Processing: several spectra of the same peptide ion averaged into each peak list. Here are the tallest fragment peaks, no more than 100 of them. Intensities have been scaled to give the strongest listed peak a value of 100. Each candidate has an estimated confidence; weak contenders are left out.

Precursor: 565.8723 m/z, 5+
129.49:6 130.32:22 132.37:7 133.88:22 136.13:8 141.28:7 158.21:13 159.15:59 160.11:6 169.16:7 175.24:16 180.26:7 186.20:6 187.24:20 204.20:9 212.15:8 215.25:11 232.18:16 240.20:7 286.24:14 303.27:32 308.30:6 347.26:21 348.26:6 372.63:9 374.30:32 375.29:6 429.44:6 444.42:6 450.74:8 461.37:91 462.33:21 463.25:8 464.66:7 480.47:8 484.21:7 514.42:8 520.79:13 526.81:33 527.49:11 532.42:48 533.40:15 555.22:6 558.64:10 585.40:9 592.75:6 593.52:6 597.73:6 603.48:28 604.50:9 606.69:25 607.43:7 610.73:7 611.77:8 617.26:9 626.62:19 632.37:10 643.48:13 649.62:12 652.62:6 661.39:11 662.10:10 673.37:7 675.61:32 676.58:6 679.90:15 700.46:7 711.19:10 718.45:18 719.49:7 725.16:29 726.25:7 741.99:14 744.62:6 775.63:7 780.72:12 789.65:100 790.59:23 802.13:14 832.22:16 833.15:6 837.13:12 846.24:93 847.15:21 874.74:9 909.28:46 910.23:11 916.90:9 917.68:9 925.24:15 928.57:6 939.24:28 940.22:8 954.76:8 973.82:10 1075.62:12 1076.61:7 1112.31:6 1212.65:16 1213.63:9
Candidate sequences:
#1 SDRFHTLAFHHVELWC(cam)ADAASAAGR - 0.99
Formula: C124H181N39O36S
Share of listed intensity explained: 57%
Bond coverage: 19 of 24
Order taken from the database: S1-R3, F4-H5, T6-L7, C16-A17
Fragment ions:
y1-NH3 158.21
imm. W 159.15
y1 175.24
b3 2+ 180.26
y2-NH3 215.25
y2 232.18
y3-NH3 286.24
y3 303.27
y4 374.30
y4 13C 375.29
b7 2+ 429.44
y5-NH3 444.42
y5 461.37
y5 13C 462.33
y6-H2O 514.42
b13 3+ 526.81
y6 532.42
y6 13C 533.40
y7-H2O 585.40
y7 603.48
y7 13C 604.50
b5 643.48
b11 2+ 675.61
y8-H2O 700.46
y8 718.45
y8 13C 719.49
b12 2+ 725.16
b13-H2O 2+ 780.72
b13 2+ 789.65
b14-H2O 2+ 837.13
b14 2+ 846.24
b8 928.57
b15 2+ 939.24
b9 1075.62
b9 13C 1076.61
b18 2+ 1112.31
b10 1212.65
b10 13C 1213.63

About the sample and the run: The biological source of the sample is Zea mays. Which fragmentation method? HCD. Fragments were measured at unit resolution, so match them within 0.5 m/z.